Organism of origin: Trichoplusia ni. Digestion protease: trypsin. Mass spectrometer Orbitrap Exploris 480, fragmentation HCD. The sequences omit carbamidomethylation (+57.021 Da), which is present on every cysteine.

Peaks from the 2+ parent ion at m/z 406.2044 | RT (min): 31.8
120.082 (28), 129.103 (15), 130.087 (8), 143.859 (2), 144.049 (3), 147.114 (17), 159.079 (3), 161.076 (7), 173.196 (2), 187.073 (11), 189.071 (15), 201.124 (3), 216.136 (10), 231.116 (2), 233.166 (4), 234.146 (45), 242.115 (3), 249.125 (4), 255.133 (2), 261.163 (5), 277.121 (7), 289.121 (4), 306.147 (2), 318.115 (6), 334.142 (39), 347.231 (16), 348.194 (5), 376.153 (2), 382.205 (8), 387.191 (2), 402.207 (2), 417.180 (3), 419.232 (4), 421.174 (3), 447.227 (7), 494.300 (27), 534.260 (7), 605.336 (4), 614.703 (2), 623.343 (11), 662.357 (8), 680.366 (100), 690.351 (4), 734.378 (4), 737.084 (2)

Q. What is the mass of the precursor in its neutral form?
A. The expression (m/z − 1.00728) × 2 evaluates to 810.394 Da.

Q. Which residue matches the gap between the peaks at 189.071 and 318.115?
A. The residue matching the gap of 129.044 is glutamate (E), residue mass 129.043.

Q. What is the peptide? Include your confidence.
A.
1) MGEFLSK, probability 0.99

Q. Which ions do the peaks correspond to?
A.
147.11: y1
234.15: y2
347.23: y3
494.30: y4
623.34: y5
680.37: y6
189.07: b2
318.12: b3
129.10: y1-H2O
130.09: y1-NH3
216.14: y2-H2O
605.34: y5-H2O
662.36: y6-H2O
161.08: a2
159.08: GE-CO internal
187.07: GE internal
201.12: LS internal
233.17: FL-CO internal
249.13: EF-CO internal
261.16: FL internal
277.12: EF internal
334.14: GEF internal
348.19: FLS internal
447.23: GEFL internal
120.08: immonium F